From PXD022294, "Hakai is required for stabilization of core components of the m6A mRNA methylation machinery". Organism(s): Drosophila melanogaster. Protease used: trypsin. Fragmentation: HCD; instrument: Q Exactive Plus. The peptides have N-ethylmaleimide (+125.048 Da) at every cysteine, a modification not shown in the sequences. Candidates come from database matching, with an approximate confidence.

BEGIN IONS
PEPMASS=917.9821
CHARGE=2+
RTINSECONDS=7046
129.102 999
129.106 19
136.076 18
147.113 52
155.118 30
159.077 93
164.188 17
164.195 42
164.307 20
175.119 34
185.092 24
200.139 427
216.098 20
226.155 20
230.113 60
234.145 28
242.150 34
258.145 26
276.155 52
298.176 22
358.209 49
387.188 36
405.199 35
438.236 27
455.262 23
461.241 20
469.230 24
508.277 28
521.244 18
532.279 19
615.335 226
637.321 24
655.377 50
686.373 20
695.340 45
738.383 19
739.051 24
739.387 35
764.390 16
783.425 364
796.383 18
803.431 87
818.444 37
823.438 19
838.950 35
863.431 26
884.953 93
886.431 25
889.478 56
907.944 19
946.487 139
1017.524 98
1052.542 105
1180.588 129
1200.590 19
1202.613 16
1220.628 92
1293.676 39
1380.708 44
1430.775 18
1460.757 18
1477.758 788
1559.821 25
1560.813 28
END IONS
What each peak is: y1 +K at 147.113 | y2 +E at 276.155 | y3 +E at 405.199 | y5 +PL at 615.335 | y6 +A at 686.373 | y7 +P at 783.425 | y8 +Y at 946.487 | y9 +A at 1017.524 | y10 +Y at 1180.588 | y11 +L at 1293.676 | y12 +S at 1380.708 | y13 +P at 1477.758 | y13^2 at 739.387 | y14^2 +K at 803.431 | y15^2 +A at 838.950 | b2 +SA at 159.077 | b3 +A at 230.113 | b4 +K at 358.209 | b5 +P at 455.262 | b7 +SL at 655.377 | b8 +Y at 818.444 | b9 +A at 889.478 | b10 +Y at 1052.542 | b12 +PA at 1220.628 | b14 +PL at 1430.775 | b15 +E at 1559.821 | y1-H2O at 129.102 | y2-H2O at 258.145 | y3-H2O at 387.188 | b5-NH3 at 438.236 | b12-H2O at 1202.613 | int. PS at 185.092 | int. AK at 200.139 | int. KP at 226.155 | int. PSL at 298.176 | int. PSLY at 461.241 | int. PLEE at 469.230 | int. PAPLE at 508.277 | int. PSLYA at 532.279 | int. PAPLEE at 637.321 | int. PSLYAY at 695.340 | imm Y at 136.076 | b15 isotope at 1560.813
Ranked matches:
  SAAKPSLYAYPAPLEEK - 0.99
Mods: none | Chemical formula: C85H131N19O26 | Mass error: -0.9 ppm | Intensity explained: 89% | Protein: 26S proteasome non-ATPase regulatory subunit 1 (Rpn2, Q9V3P6) | Neutral mass: 1833.950 Da | Residues the ladder does not order: S1-A2, P13-L14